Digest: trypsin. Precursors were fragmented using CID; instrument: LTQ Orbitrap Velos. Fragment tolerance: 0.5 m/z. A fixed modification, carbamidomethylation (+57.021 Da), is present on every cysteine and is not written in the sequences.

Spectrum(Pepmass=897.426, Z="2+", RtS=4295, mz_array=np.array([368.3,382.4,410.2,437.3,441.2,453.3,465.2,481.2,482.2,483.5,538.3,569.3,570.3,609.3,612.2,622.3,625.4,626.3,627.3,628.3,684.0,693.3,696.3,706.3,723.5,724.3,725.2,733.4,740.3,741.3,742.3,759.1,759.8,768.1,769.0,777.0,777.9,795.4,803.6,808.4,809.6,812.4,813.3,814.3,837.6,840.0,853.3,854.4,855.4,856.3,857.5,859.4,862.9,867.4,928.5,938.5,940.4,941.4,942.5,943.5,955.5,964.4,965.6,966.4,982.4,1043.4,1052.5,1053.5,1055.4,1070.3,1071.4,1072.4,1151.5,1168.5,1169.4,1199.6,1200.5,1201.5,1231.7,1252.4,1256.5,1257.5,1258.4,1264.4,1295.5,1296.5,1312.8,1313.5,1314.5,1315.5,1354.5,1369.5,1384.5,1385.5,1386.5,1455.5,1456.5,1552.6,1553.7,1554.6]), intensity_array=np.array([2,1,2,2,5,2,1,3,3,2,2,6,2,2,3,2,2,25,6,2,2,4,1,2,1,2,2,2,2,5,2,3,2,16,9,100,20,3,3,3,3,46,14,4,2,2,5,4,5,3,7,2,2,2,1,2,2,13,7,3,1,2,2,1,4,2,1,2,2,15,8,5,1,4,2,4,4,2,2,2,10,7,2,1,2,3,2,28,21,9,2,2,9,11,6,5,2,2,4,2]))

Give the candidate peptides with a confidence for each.
- LGAPAAGGEEEWGQQQR(+10.01), confident, 99%

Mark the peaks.
y3 (441.2); y4 (569.3); y5 (626.3); y6 (812.4); y7 (941.4); y8 (1070.3); y9 (1199.6); y10 (1256.5); y11 (1313.5); y12 (1384.5); y13 (1455.5); y14^2+ (777.0); b5 (410.2); b6 (481.2); b10 (853.3); b11 (982.4); b12 (1168.5); y6-NH3 (795.4); y11-H2O (1295.5); y11-NH3 (1296.5); y14-H2O^2+ (768.1); b11-H2O (964.4); y4 iso1 (570.3); y5 iso1 (627.3); y6 iso1 (813.3); y7 iso1 (942.5); y8 iso1 (1071.4); b12 iso1 (1169.4); y10 iso1 (1257.5); y11 iso1 (1314.5); y13 iso1 (1456.5)

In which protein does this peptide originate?
Protein HEXIM1 (HEXIM1, O94992), residues 130 to 146.

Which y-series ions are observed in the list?
y3, y4, y5, y6, y7, y8, y9, y10, y11, y12, y13 and y14.

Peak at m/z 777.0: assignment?
The ion y14^2+ accounts for m/z 777.0: the last 14 residues (PAAGGEEEWGQQQR), charge 2+.